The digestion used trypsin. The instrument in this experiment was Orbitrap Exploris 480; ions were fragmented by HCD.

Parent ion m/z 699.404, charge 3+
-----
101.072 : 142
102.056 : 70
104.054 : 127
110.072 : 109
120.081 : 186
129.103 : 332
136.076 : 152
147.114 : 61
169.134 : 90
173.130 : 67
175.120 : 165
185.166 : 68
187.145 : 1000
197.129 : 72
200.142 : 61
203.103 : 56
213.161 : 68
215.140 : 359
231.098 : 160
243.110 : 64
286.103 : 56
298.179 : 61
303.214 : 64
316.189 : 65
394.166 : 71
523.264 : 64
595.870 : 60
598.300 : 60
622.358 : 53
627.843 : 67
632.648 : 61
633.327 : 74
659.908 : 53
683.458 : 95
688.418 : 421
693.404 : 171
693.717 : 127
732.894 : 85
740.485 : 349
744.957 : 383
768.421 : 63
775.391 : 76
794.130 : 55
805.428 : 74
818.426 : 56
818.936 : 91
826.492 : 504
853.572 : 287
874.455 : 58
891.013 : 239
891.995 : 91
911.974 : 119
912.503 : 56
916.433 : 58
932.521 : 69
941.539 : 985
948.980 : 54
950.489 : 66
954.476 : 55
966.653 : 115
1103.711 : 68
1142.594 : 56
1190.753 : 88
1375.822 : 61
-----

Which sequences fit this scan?
TLTEYLGQSHILGPGKLLR
Posterior probability: 99%
Next best: none found

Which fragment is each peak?
m/z 187.145: a_2
m/z 941.539: y_17 2+
m/z 826.492: y_15 2+
m/z 688.418: y_13 2+
m/z 744.957: y_14 2+
m/z 215.140: b_2
m/z 740.485: y_7
m/z 853.572: y_8
m/z 891.013: y_16 2+
m/z 693.404: precursor-H2O 3+
m/z 175.120: y_1
m/z 231.098: internal-TE
m/z 136.076: imm(Y)
m/z 101.072: imm(Q)
m/z 966.653: y_9
m/z 110.072: imm(H)
m/z 683.458: y_6
m/z 1190.753: y_11
m/z 197.129: b_2-H2O
m/z 394.166: internal-TEY
m/z 102.056: imm(E)
m/z 1103.711: y_10
m/z 316.189: b_3
m/z 1375.822: y_13
m/z 298.179: b_3-H2O
m/z 203.103: internal-TE-CO
m/z 659.908: y_12 2+